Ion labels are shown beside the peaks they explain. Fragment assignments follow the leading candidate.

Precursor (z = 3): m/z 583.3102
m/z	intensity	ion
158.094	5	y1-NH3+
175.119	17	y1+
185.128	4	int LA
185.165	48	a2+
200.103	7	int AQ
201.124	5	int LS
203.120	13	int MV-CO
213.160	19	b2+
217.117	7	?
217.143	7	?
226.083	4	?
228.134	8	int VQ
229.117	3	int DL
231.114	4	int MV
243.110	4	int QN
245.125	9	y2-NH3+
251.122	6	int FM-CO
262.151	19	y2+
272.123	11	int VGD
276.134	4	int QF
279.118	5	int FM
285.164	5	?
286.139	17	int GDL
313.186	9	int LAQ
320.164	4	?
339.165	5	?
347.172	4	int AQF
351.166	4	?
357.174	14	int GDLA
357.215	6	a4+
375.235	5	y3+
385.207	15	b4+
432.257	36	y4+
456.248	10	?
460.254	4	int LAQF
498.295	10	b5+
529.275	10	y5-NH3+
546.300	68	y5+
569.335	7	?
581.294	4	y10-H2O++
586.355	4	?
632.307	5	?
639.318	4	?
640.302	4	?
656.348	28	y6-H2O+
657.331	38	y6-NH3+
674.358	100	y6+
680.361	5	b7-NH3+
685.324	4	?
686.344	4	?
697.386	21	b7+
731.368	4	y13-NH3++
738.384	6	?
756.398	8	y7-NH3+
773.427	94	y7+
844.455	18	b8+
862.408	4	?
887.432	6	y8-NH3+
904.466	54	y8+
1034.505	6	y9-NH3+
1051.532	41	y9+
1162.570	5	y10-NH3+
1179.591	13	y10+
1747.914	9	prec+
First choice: IVGDLAQFMVQNGLSR (secure, 99%)
Modified residues: none
Elemental formula: C76H126N22O23S
Calculated monoisotopic mass: 1746.9087 Da
Intensity explained: 91%
Backbone bonds with an ion: 13 of 15
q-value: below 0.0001
Protein: Pyruvate carboxylase, mitochondrial (PC, P11498)
Organism: Homo sapiens
Measured neutral mass: 1746.909 Da
Order not shown by the fragments: I1-V2, G3-D4

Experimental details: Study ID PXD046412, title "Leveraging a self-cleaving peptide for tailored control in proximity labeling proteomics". Species sampled: Homo sapiens. Conditions of this sample: material: cells; extract: streptavidin pull-down of biotinylated proteins. Proteolysis was carried out with trypsin. Measurements were performed with Q Exactive HF as the instrument. Fragment m/z values are singly charged equivalents where a charge could be assigned, and as recorded otherwise.